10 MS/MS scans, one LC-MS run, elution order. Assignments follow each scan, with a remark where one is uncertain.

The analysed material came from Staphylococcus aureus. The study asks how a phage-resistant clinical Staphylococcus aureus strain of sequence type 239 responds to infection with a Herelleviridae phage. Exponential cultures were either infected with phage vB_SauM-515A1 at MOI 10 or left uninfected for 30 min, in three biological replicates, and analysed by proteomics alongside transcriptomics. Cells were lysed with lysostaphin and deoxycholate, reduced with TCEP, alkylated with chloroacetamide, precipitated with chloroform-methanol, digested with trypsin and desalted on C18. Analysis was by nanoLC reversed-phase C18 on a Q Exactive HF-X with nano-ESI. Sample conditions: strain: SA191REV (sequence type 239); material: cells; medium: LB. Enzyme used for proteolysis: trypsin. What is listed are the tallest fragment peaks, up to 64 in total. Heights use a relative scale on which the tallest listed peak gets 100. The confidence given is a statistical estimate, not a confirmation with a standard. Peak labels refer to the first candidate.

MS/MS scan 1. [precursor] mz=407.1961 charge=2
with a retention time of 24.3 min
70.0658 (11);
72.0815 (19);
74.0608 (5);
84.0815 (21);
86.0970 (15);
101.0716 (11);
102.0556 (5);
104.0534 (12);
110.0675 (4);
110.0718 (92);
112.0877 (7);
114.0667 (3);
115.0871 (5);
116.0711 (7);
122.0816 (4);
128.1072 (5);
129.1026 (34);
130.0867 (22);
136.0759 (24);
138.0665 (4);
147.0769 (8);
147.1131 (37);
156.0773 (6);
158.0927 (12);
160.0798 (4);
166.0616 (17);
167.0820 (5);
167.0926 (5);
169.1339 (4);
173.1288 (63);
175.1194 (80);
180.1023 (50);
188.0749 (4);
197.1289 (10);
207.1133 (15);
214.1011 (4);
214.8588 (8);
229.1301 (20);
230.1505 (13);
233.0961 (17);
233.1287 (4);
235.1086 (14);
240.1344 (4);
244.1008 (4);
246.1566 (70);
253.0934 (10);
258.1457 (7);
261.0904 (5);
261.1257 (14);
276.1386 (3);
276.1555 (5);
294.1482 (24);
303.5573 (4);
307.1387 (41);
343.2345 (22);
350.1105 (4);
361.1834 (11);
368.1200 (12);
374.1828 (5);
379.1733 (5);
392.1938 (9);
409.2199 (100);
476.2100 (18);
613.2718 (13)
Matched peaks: y1 +R at 175.1194, y2 +A at 246.1566, y3 +D at 361.1834, y4 +D at 476.2100, y5 +H at 613.2718, y5^2 at 307.1387, y1-17 at 158.0927, y2-17 at 229.1301, a1 at 74.0608, a2 at 173.1288, internal HD at 253.0934, internal HDD at 368.1200, immonium V at 72.0815, immonium H at 110.0718, immonium R-17 at 112.0877
First choice: TVHDDAR
Posterior probability: 99%
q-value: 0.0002 | Observed mass: 812.378 Da

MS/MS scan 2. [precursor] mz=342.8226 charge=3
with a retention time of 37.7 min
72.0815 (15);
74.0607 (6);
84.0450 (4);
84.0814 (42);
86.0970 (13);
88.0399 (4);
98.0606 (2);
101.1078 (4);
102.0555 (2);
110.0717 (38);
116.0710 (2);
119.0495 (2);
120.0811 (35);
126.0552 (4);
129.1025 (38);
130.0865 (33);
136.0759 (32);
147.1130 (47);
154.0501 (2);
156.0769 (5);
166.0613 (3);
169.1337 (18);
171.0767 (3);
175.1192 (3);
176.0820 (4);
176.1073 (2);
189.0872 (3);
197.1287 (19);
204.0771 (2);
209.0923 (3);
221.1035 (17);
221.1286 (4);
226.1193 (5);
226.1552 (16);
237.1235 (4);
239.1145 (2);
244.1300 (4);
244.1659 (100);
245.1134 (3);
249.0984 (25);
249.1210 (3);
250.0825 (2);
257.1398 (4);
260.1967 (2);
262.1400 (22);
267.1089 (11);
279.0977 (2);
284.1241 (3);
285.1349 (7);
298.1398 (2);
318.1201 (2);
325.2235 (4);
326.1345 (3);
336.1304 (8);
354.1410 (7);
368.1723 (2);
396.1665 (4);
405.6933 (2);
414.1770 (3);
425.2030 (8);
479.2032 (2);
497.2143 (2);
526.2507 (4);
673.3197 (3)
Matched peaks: y1 +K at 147.1130, y1^2 at 74.0607, y2 +D at 262.1400, y3 +Y at 425.2030, y4 +T at 526.2507, y5 +F at 673.3197, y6^2 +H at 405.6933, b3 +SEH at 354.1410, y1-18 at 129.1025, y1-17 at 130.0865, y2-18 at 244.1300, y2-17 at 245.1134, b3-18 at 336.1304, a2 at 189.0872, internal EHF-18 at 396.1665, internal EHF at 414.1770, immonium E-18 at 84.0450, immonium K-17 at 84.0814, immonium D at 88.0399, immonium K at 101.1078, immonium E at 102.0555, immonium H at 110.0717, immonium F at 120.0811, immonium Y at 136.0759
First choice: SEHFTYDK
Posterior probability: 99%
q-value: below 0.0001 | Observed mass: 1025.446 Da

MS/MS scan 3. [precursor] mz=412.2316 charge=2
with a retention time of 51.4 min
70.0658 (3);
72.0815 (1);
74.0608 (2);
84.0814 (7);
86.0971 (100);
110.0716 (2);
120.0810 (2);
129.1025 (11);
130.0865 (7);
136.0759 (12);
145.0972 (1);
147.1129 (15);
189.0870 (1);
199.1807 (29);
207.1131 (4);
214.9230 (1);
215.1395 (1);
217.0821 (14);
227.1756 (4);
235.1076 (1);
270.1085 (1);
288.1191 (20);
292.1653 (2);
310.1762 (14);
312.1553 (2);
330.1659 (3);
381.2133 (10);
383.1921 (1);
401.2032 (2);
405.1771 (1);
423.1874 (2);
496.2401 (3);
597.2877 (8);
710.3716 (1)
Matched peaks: y1 +K at 147.1129, y2 +Y at 310.1762, y3 +A at 381.2133, y4 +D at 496.2401, y5 +T at 597.2877, y6 +L at 710.3716, b2 +LL at 227.1756, y1-18 at 129.1025, y1-17 at 130.0865, y2-18 at 292.1653, a2 at 199.1807, internal TD-28 at 189.0870, internal AY-28 at 207.1131, internal LT at 215.1395, internal TD at 217.0821, internal AY at 235.1076, internal TDA-18 at 270.1085, internal TDA at 288.1191, internal LTD-18 at 312.1553, internal LTD at 330.1659, internal LTDA at 401.2032, immonium T at 74.0608, immonium K-17 at 84.0814, immonium L/I at 86.0971, immonium Y at 136.0759
First choice: LLTDAYK
Posterior probability: 99%
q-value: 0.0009 | Observed mass: 822.449 Da

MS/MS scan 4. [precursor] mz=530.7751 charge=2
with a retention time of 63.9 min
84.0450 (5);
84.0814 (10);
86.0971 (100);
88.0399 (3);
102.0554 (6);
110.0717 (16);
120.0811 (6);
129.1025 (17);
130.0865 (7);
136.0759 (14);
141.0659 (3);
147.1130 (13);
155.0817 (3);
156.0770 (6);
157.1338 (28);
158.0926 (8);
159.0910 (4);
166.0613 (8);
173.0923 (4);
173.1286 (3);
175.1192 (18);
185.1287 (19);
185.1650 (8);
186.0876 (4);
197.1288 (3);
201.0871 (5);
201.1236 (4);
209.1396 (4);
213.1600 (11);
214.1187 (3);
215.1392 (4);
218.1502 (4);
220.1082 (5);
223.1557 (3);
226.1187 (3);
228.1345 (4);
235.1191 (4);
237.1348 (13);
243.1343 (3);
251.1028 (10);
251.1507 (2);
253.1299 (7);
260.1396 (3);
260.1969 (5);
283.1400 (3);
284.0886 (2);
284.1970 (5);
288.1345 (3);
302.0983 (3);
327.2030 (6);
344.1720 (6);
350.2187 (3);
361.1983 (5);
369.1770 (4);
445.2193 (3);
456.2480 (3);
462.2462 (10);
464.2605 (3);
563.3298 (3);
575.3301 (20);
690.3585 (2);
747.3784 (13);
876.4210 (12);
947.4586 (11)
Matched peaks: y1 +R at 175.1192, y2 +W at 361.1983, y3 +T at 462.2462, y4 +I at 575.3301, y5 +D at 690.3585, y6 +G at 747.3784, y7 +E at 876.4210, y8 +A at 947.4586, b2 +IA at 185.1287, y1-17 at 158.0926, y2-17 at 344.1720, y3-17 at 445.2193, a2 at 157.1338, internal AE-28 at 173.0923, internal IT-18 at 197.1288, internal AE at 201.0871, internal IT at 215.1392, internal TW-28 at 260.1396, internal EGD-18 at 284.0886, internal TW at 288.1345, internal EGD at 302.0983, immonium E-18 at 84.0450, immonium L/I at 86.0971, immonium D at 88.0399, immonium E at 102.0554, immonium W at 159.0910
First choice: IAEGDITWR
Posterior probability: 99%
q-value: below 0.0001 | Observed mass: 1059.536 Da

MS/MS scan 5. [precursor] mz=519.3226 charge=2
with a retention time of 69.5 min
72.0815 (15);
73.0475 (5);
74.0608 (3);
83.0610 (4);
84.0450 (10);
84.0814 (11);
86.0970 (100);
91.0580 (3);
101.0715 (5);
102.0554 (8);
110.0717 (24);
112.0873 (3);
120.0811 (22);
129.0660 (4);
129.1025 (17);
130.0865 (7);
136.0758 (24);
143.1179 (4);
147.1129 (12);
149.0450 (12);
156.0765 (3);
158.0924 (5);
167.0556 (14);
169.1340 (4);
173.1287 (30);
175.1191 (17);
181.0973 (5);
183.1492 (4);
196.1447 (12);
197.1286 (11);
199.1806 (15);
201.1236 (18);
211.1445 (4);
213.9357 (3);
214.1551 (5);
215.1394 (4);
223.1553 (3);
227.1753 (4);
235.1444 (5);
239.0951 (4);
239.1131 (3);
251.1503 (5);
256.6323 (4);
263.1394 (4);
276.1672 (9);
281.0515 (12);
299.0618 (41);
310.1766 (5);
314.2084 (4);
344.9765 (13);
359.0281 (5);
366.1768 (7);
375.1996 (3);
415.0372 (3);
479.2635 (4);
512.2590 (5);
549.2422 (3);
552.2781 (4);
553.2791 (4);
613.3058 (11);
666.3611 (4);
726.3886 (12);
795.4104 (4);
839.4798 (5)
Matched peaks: y1 +K at 147.1129, b2 +II at 227.1753, y1-18 at 129.1025, y1-17 at 130.0865, y4-17^2 at 215.1394, a2 at 199.1806, a3 at 314.2084, internal DIH at 366.1768, internal IDIH at 479.2635, immonium V at 72.0815, immonium K-17 at 84.0814, immonium L/I at 86.0970, immonium H at 110.0717
First choice: IIDIHLSVK
Posterior probability: 80%
Competing matches: other [20%]
Observed mass: 1036.631 Da

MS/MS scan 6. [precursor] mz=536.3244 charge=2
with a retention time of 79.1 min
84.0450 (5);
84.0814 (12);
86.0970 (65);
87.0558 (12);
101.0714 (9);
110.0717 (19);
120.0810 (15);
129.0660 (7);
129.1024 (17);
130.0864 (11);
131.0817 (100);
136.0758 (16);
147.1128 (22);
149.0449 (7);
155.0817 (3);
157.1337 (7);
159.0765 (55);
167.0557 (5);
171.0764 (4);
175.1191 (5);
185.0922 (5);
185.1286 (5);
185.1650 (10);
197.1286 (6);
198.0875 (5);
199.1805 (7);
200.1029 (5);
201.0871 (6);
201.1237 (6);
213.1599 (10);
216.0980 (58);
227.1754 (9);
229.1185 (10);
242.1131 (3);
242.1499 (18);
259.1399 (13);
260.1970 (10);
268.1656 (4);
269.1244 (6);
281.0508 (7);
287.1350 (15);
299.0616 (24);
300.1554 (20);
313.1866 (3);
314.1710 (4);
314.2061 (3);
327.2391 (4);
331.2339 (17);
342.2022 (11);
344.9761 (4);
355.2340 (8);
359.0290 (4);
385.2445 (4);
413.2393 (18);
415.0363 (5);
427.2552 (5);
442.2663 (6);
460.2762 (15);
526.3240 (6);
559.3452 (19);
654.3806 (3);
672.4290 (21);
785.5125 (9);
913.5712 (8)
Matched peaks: y1 +K at 147.1128, y2 +I at 260.1970, y3 +A at 331.2339, y4 +E at 460.2762, y5 +V at 559.3452, y6 +L at 672.4290, y7 +L at 785.5125, y9 +GA at 913.5712, b2 +SA at 159.0765, b3 +G at 216.0980, b4 +A at 287.1350, y1-18 at 129.1024, y1-17 at 130.0864, y3-17 at 314.2061, y4-18 at 442.2663, b3-18 at 198.0875, b4-18 at 269.1244, a2 at 131.0817, a4 at 259.1399, internal AG-28 at 101.0714, internal AG at 129.0660, internal AL-28 at 157.1337, internal AL at 185.1286, internal LV-28 at 185.1650, internal LL-28 at 199.1805, internal AGA at 200.1029, internal EA at 201.0871, internal VE-28 at 201.1237, internal LV at 213.1599, internal LL at 227.1754, internal VE at 229.1185, internal GAL at 242.1499, internal VEA at 300.1554, internal AGAL at 313.1866, internal EAI at 314.1710, internal LVE at 342.2022, internal GALL at 355.2340, internal LVEA at 413.2393, immonium E-18 at 84.0450, immonium K-17 at 84.0814, immonium L/I at 86.0970
First choice: SAGALLVEAIK
Posterior probability: 99%
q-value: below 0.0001 | Observed mass: 1070.634 Da

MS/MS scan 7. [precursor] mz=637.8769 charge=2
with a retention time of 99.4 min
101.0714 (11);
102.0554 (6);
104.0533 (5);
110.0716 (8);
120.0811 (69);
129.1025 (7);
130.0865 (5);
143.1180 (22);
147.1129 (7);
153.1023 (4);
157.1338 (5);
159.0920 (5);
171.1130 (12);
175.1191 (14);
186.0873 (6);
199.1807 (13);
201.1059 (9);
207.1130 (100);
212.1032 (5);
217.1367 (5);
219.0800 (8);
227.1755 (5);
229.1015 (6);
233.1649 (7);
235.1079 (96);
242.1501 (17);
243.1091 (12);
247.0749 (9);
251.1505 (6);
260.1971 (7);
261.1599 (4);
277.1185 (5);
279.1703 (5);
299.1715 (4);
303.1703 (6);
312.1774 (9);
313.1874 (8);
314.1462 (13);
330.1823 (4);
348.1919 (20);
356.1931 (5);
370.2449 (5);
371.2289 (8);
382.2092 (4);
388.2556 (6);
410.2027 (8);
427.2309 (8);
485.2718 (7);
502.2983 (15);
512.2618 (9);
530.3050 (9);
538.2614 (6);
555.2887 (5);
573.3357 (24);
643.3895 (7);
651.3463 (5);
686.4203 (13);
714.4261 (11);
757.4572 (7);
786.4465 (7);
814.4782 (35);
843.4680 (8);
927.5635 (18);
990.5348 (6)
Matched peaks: y1 +K at 147.1129, y2 +L at 260.1971, y3 +Q at 388.2556, y4 +N at 502.2983, y5 +A at 573.3357, y6 +I at 686.4203, y7 +A at 757.4572, y8 +G at 814.4782, y9 +L at 927.5635, b2 +SF at 235.1079, b3 +I at 348.1919, y1-18 at 129.1025, y1-17 at 130.0865, y3-18 at 370.2449, y3-17 at 371.2289, y4-17 at 485.2718, b3-18 at 330.1823, a2 at 207.1130, internal LG-28 at 143.1180, internal LG at 171.1130, internal AN at 186.0873, internal IL-28 at 199.1807, internal IL at 227.1755, internal FI-28 at 233.1649, internal QL at 242.1501, internal NQ at 243.1091, internal FI at 261.1599, internal IAN at 299.1715, internal GAIA at 313.1874, internal ANQ at 314.1462, internal NQL at 356.1931, internal IANQ at 427.2309, immonium Q at 101.0714, immonium F at 120.0811
First choice: SFILGAIANQLK
Posterior probability: 99%
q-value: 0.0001 | Observed mass: 1273.739 Da

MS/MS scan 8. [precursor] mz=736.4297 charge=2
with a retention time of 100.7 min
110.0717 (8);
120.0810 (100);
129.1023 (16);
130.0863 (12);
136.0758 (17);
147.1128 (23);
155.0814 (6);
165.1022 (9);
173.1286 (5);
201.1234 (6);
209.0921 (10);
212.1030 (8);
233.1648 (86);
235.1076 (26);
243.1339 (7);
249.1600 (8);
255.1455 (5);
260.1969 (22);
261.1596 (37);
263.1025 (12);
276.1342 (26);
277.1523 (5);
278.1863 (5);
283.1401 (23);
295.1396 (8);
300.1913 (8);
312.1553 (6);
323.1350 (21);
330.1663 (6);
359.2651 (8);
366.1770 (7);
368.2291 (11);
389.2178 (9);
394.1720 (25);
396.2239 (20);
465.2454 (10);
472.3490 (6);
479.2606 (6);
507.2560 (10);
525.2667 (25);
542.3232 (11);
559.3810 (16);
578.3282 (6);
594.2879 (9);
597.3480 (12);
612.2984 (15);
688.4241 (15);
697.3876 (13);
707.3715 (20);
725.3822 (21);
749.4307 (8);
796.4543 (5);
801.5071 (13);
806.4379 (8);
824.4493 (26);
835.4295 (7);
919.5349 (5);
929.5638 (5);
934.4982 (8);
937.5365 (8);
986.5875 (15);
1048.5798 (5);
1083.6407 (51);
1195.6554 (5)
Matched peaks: y1 +K at 147.1128, y2 +I at 260.1969, y3 +V at 359.2651, y4 +L at 472.3490, y5 +S at 559.3810, y6 +E at 688.4241, y7 +L at 801.5071, y9 +GA at 929.5638, y10 +G at 986.5875, y11 +P at 1083.6407, y11^2 at 542.3232, b2 +LF at 261.1596, b3 +Q at 389.2178, y1-18 at 129.1023, y1-17 at 130.0863, y12-18^2 at 597.3480, a2 at 233.1648, internal PG at 155.0814, internal SL-28 at 173.1286, internal SL at 201.1234, internal PGG at 212.1030, internal LE at 243.1339, internal FQ at 276.1342, internal QPG at 283.1401, internal SLV at 300.1913, internal LES-18 at 312.1553, internal LES at 330.1663, internal PGGAL at 396.2239, internal PGGALE at 525.2667, immonium F at 120.0810
First choice: LFQPGGALESLVIK
Posterior probability: 50%
Competing matches: LFQPGGALESLVLK [50%]
Leucine and isoleucine cannot be told apart here.
Observed mass: 1470.845 Da

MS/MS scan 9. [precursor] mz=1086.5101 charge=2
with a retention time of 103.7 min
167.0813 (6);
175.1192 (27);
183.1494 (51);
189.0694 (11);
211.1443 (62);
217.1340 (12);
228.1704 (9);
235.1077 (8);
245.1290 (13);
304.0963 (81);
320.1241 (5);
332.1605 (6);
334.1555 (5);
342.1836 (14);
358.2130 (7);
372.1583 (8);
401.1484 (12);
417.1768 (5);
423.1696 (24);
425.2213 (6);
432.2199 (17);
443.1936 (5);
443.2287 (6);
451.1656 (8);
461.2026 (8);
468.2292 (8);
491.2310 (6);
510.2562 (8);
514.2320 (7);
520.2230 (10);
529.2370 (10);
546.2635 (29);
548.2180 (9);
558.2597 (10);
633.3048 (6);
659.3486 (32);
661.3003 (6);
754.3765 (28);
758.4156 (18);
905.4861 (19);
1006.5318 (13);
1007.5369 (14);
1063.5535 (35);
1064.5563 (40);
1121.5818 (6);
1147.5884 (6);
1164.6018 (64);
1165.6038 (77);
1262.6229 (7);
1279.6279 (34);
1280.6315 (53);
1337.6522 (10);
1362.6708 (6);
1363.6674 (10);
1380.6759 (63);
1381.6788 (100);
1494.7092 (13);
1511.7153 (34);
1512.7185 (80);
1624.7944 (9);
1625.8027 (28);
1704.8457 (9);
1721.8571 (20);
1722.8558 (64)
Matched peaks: y1 +R at 175.1192, y4 +GAE at 432.2199, y5 +N at 546.2635, y6 +I at 659.3486, y7 +V at 758.4156, y8 +F at 905.4861, y9 +T at 1006.5318, y10 +G at 1063.5535, y11 +T at 1164.6018, y12 +D at 1279.6279, y13 +T at 1380.6759, y14 +M at 1511.7153, y15 +L at 1624.7944, y16 +P at 1721.8571, b2 +MG at 189.0694, b3 +D at 304.0963, b4 +F at 451.1656, b5 +P at 548.2180, b6 +L at 661.3003, y5-17 at 529.2370, y13-18 at 1362.6708, a4 at 423.1696, a5 at 520.2230, a6 at 633.3048, internal PL-28 at 183.1494, internal PL at 211.1443, internal FP-28 at 217.1340, internal FP at 245.1290, internal GDF at 320.1241, internal PLM at 342.1836, internal FPL at 358.2130, internal GDFP at 417.1768, internal PLMTD at 558.2597, y9 13C at 1007.5369, y10 13C at 1064.5563, y11 13C at 1165.6038, y13-18 13C at 1363.6674, y13 13C at 1381.6788
First choice: MGDFPLMTDTGTFVINGAER
Posterior probability: 99%
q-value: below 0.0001 | Observed mass: 2171.006 Da

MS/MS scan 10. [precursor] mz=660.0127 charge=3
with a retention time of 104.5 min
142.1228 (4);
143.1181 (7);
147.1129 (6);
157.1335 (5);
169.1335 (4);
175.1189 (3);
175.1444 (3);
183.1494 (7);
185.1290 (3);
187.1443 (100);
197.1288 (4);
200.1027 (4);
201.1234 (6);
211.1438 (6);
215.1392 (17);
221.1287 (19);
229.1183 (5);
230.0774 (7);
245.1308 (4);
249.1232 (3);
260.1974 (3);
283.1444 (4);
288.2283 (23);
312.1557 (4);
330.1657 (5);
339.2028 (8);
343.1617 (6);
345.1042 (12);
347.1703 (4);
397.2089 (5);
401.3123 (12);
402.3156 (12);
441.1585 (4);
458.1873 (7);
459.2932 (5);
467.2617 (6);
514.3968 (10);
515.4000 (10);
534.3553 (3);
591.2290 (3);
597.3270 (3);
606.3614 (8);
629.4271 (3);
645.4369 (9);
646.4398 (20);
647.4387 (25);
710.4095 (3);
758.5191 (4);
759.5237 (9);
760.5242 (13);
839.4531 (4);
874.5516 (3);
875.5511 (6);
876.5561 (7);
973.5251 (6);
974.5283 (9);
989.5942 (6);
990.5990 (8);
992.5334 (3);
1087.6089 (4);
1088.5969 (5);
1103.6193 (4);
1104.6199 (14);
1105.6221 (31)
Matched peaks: y1 +K at 147.1129, y2 +I at 260.1974, y4 +AQ at 459.2932, y5 +F at 606.3614, b2 +TF at 249.1232, a2 at 221.1287
First choice: TFPLQQLSQDDVFAQIK
Posterior probability: 90%
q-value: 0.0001 | Observed mass: 1977.016 Da